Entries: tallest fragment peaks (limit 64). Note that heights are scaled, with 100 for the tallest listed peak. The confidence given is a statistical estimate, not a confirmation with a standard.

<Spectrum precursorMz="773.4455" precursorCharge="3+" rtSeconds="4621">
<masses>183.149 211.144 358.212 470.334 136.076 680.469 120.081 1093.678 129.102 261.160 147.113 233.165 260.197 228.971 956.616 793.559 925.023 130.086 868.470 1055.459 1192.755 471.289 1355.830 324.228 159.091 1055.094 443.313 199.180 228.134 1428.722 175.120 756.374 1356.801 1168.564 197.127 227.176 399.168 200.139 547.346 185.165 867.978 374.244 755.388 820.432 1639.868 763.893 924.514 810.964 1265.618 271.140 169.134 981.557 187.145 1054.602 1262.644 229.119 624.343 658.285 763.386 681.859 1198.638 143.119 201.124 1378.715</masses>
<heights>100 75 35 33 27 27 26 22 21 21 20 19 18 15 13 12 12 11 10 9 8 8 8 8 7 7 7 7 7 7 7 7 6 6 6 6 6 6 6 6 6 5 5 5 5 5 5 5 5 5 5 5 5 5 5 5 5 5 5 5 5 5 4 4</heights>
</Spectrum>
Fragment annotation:
  147.113 y1 +K
  260.197 y2 +L
  187.145 y3(2+) +I
  470.334 y4 +P
  680.469 y6 +PL
  793.559 y7 +L
  956.616 y8 +Y
  1093.678 y9 +H
  547.346 y9(2+)
  1192.755 y10 +V
  1355.830 y11 +Y
  867.978 y14(2+) +DTY
  924.514 y15(2+) +I
  1054.602 y17(2+) +FL
  211.144 b2 +PL
  358.212 b3 +F
  471.289 b4 +L
  681.859 b11(2+)
  763.386 b12(2+) +Y
  868.470 b14(2+) +LP
  129.102 y1-H2O
  130.086 y1-NH3
  183.149 a2
  199.180 internal LI-CO
  201.124 internal ID-CO
  227.176 internal LI
  229.119 internal ID
  233.165 internal LF-CO
  261.160 internal LF
  324.228 internal LPL
  374.244 internal LFL
  120.081 imm F
  136.076 imm Y
  763.893 b12(2+)+i
  1055.094 y17(2+)+i
Shortlist: {"PLFLIDTYYVHYLPLPILK": 0.99}
Formula: C118H176N22O26; Precursor error: +0.9 ppm; Share of listed intensity explained: 77%; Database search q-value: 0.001; Observed mass: 2317.315 Da; Termini: one end was not made by the enzyme; Order taken from the database: P1-L2, D6-Y8

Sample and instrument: Conditions of this sample: organism: Metallosphaera javensis; material: whole cells; treatment: none (host monoculture). Protease used: trypsin. MS instrument: Orbitrap Exploris 480 | fragmentation: HCD.